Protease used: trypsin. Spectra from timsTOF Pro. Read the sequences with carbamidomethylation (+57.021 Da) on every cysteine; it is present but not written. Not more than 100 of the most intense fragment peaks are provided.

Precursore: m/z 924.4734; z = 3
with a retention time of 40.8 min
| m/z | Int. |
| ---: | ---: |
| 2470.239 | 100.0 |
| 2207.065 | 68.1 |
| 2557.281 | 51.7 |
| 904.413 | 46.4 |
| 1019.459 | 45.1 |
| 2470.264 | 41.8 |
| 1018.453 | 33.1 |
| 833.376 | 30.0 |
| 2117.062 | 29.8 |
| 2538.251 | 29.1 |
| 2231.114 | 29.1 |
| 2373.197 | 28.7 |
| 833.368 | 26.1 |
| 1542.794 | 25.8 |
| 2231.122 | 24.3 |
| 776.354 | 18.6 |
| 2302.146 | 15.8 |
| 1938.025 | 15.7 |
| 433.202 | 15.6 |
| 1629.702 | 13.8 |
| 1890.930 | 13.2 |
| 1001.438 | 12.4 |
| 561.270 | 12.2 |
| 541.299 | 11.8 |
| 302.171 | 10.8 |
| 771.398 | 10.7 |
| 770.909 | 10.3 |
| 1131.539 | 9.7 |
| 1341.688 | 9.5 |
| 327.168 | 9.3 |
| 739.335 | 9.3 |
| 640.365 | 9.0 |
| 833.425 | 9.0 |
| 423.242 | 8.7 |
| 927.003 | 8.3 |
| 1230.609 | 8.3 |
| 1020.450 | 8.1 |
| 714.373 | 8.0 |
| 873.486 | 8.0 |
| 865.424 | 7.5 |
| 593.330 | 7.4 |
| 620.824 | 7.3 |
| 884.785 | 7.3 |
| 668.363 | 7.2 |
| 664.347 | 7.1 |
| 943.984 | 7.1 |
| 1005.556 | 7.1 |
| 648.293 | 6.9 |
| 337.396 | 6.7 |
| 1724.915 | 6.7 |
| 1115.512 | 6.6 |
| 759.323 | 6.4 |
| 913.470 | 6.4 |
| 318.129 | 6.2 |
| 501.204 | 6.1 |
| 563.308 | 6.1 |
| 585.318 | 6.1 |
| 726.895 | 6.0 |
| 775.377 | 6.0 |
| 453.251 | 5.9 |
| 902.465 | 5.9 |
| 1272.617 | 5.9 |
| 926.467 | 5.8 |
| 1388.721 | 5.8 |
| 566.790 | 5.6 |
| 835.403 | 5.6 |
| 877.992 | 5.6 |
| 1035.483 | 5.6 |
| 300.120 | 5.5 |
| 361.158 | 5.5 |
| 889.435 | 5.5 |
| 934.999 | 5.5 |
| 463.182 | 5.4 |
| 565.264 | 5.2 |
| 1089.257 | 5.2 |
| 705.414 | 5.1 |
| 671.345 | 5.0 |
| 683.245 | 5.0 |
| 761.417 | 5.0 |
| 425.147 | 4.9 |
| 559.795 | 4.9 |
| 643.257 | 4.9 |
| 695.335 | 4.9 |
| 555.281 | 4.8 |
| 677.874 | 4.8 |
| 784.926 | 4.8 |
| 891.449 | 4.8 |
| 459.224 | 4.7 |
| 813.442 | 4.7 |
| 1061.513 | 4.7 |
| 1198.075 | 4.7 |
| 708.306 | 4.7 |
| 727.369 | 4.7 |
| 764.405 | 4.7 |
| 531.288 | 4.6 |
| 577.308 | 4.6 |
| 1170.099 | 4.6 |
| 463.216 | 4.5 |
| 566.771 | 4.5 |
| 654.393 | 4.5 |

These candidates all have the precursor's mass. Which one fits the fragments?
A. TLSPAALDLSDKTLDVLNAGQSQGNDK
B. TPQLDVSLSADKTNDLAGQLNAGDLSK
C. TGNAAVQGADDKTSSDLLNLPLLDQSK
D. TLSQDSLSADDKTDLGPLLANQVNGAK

TLSPAALDLSDKTLDVLNAGQSQGNDK, listed as A. Count of matched b and y ions: 17 for A, 3 for B, 1 for C and 6 for D.

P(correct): 99%
Ions assigned: 2470.239 -> y24, 2557.281 -> y25, 904.413 -> y9, 1018.453 -> y10, 833.376 -> y8, 2231.114 -> y21, 2373.197 -> y23, 776.354 -> y7, 2302.146 -> y22, 433.202 -> y4, 1001.438 -> y10-NH3, 541.299 -> b6, 302.171 -> b3, 771.398 -> b15^2, 1131.539 -> y11, 327.168 -> internal SPAA, 1230.609 -> y12, 648.293 -> y6, 759.323 -> y7-NH3, 1170.099 -> b23^2